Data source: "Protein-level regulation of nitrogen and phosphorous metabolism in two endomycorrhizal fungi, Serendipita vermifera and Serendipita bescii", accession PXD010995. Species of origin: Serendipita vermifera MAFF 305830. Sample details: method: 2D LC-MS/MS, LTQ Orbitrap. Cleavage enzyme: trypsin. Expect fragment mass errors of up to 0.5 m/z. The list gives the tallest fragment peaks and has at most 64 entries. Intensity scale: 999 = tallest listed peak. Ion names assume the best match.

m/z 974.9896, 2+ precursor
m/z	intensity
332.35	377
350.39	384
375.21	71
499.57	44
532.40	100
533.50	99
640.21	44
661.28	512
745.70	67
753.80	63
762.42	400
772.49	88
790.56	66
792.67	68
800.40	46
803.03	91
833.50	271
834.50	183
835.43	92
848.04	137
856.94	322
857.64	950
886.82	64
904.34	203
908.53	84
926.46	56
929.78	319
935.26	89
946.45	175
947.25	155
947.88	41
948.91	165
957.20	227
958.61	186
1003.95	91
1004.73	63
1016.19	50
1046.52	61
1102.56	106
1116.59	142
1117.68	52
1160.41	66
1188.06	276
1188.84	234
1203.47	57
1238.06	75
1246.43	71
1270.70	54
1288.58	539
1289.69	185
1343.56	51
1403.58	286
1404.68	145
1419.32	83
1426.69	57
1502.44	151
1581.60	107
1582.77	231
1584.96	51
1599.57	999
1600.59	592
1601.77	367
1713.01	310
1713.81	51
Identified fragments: 532.40 is y4, 762.42 is y6 +TE, 833.50 is y7 +A, 946.45 is y8 +L, 1102.56 is y10 +GV, 1288.58 is y12 +Q[+0.9840]G, 1403.58 is y13 +D, 1502.44 is y14 +V, 1599.57 is y15 +P, 800.40 is y15++, 1713.01 is y16 +L, 856.94 is y16++, 350.39 is b3 +VHL, 790.56 is b7, 904.34 is b9 +GG, 1116.59 is b11 +VL, 1581.60 is y15-H2O, 1582.77 is y15-NH3, 848.04 is y16-H2O++, 332.35 is b3-H2O, 772.49 is b7-H2O, 661.28 is y5 or b6, 834.50 is y7 isotope, 1117.68 is b11 isotope, 1289.69 is y12 isotope, 1404.68 is y13 isotope, 1600.59 is y15 isotope, 1713.81 is y16 isotope
Sequences that fit:
- VHLPVDQ[+0.9840]GGVLATENQ[+0.9840]NR | tentative
- VHLPVDQ[+0.9840]GGVLATENQN[+0.9840]R | doubtful
- VHLPVDQ[+0.9840]GGVLATEN[+0.9840]QNR | doubtful
Protein: chitin deacetylase (M408DRAFT_16846, A0A0C3B5V2); Organism: Serendipita vermifera; Measured neutral mass: 1947.965 Da